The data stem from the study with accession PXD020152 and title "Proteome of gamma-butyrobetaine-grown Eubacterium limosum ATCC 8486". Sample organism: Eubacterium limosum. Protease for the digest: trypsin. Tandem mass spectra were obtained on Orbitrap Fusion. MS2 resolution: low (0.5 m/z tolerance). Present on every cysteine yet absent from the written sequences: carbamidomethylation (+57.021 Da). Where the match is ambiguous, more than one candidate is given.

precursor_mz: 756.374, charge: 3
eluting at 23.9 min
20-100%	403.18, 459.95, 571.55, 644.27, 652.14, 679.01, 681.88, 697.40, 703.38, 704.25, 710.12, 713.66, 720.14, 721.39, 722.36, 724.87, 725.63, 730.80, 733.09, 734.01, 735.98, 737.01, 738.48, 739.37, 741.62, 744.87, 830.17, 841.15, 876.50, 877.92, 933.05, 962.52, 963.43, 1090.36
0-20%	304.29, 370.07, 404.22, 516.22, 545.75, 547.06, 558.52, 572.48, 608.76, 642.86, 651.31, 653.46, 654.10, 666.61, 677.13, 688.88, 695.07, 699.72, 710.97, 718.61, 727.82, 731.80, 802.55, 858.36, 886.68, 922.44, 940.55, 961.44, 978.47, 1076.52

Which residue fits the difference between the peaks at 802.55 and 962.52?
Observed 159.97, residue mass 160.03, matched to cysteine (C) with carbamidomethylation.

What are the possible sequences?
TQVHHAMLGTTQCTNAIVER (99%)

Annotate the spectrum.
304.29: y2 +ER; 403.18: y3 +V; 516.22: y4 +I; 802.55: y7 +TNA; 962.52: y8 +C; 1090.36: y9 +Q; 459.95: b8²⁺; 1076.52: b10 +GT; 653.46: b12²⁺ +TQ; 733.09: b13²⁺ +C; 841.15: b15²⁺ +TN; 876.50: b16²⁺ +A; 933.05: b17²⁺ +I; 963.43: y8 13C

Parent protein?
Hydantoinase subunit beta (B2M23_18495, A0AAC9QX48), residues 56 to 75.

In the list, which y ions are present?
y2, y3, y4, y7, y8 and y9.

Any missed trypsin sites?
Count: 0.